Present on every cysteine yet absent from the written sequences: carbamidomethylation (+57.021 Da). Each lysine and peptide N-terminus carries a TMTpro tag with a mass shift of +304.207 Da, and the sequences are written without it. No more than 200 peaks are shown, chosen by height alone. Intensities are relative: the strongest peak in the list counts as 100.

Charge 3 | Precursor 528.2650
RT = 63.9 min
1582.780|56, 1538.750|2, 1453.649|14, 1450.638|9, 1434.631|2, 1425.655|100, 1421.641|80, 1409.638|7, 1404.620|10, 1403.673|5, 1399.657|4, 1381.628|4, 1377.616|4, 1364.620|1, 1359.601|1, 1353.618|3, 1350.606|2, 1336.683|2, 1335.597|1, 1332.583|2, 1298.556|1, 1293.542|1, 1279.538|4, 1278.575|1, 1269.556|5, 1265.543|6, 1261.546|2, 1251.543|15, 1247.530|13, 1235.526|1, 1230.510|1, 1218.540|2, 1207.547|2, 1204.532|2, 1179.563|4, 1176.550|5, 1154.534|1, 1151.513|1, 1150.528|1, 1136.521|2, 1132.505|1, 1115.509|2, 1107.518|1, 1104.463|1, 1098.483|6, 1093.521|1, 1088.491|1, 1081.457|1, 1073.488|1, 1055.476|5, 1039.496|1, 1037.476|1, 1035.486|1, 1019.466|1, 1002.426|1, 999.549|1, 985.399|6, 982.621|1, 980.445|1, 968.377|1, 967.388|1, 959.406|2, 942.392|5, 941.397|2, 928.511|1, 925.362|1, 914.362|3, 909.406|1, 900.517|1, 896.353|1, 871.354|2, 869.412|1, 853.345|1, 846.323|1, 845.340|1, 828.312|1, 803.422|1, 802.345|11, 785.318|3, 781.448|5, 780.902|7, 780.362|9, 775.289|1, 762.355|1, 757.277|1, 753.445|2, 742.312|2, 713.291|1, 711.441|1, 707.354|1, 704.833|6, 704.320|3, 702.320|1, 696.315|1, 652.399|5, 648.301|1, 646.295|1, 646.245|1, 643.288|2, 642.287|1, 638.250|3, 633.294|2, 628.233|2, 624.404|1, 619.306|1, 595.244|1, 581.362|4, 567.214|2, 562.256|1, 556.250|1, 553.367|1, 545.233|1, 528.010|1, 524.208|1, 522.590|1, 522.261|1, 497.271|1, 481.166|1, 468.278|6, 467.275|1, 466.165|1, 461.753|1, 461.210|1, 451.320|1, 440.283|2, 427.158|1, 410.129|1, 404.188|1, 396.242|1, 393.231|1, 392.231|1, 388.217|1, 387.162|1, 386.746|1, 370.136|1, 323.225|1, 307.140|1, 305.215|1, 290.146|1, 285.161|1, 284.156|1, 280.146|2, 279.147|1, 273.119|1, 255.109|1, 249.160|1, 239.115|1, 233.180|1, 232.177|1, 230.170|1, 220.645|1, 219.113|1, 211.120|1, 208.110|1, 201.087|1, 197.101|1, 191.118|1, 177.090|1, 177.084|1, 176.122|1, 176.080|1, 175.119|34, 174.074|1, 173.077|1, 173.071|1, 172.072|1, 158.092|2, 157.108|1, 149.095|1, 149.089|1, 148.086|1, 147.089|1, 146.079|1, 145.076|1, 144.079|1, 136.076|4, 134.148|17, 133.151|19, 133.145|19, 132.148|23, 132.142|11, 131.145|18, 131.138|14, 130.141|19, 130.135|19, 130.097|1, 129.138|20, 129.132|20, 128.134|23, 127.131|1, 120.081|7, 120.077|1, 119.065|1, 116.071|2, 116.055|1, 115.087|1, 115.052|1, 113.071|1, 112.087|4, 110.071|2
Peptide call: YLAEFATGNDR with a sodium ion in place of a proton (+21.982 Da) (unlocalised)
Probability: 90%
Could also be: n/a
From protein: 14-3-3 protein epsilon (Ywhae, P62260)
Position in protein: 131-141
Measured neutral mass: 1581.773 Da
What each peak is: y1 175.119; y2 290.146; y3 404.188; y4 461.210; y5 562.256; y6 633.294; y7 780.362; y9 1002.426; y10 1115.509; b1 468.278; b2 581.362; b3 652.399; b4 803.422; y1-H2O 157.108; y1-NH3 158.092; y2-NH3 273.119; y3-NH3 387.162; y5-NH3 545.233; y7-H2O 762.355; y8-NH3 914.362; y9-NH3 985.399; y10-NH3 1098.483; a1 440.283; a2 553.367; a3 624.404; precursor-H2O^3+ 522.261; precursor 1582.780; immonium R-NH3 112.087; immonium F 120.081; immonium Y 136.076; intact tag 305.215; reporter 127.131; reporter 128.134; reporter 129.132; reporter 129.138; reporter 130.135; reporter 130.141; reporter 131.138; reporter 131.145; reporter 132.142; reporter 132.148; reporter 133.145; reporter 133.151; reporter 134.148; y1 isotope 176.122

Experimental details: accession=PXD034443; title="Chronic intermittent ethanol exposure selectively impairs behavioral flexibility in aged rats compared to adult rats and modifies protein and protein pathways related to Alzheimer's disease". The specimen is from Rattus norvegicus. Sample conditions: material: hippocampus; time: aged (70 weeks old at start); tmt mix: ethanol gavage and water gavage rats; fraction: 1. Digestion: trypsin. Instrument = Q Exactive HF.